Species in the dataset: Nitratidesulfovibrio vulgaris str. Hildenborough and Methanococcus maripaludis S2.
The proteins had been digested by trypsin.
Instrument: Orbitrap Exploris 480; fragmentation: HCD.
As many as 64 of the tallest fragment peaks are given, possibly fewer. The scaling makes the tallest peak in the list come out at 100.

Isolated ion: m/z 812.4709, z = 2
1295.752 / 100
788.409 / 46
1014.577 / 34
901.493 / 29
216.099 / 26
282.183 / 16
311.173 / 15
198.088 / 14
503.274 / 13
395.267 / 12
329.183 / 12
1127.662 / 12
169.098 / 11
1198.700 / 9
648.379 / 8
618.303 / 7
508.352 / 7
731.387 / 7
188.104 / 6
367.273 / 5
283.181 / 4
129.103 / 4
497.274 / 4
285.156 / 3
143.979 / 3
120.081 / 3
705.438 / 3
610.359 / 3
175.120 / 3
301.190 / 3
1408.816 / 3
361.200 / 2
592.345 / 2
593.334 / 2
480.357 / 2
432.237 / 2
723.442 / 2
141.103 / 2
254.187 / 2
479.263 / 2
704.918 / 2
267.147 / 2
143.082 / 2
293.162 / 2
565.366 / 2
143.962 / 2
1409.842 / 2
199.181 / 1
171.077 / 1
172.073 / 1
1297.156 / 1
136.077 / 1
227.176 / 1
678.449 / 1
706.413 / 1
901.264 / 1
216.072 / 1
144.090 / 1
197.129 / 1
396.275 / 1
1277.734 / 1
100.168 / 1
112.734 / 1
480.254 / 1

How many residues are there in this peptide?
Peptide length = 15 residues.

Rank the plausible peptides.
#1 NTLPAILLGLDAAWR 99%

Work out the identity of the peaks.
int(PA-CO) (141.103), int(AA) (143.082), int(PA) (169.098), y1 (175.120), a2 (188.104), b2-H2O (198.088), int(IL-CO) (199.181), b2 (216.099), int(IL) (227.176), int(LPA) (282.183), a3 (301.190), b3-H2O (311.173), b3 (329.183), y2 (361.200), int(LPAI) (395.267), y3 (432.237), b5-H2O (479.263), b5 (497.274), y4 (503.274), int(PAILL) (508.352), b6-H2O (592.345), b6-NH3 (593.334), b6 (610.359), y5 (618.303), y12^2 (648.379), y13^2 (704.918), b7-H2O (705.438), b7-NH3 (706.413), b7 (723.442), y6 (731.387), y7 (788.409), y8 (901.493), y9 (1014.577), y10 (1127.662), y11 (1198.700), y12-H2O (1277.734), y12 (1295.752)

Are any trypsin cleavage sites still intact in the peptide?
Zero missed sites.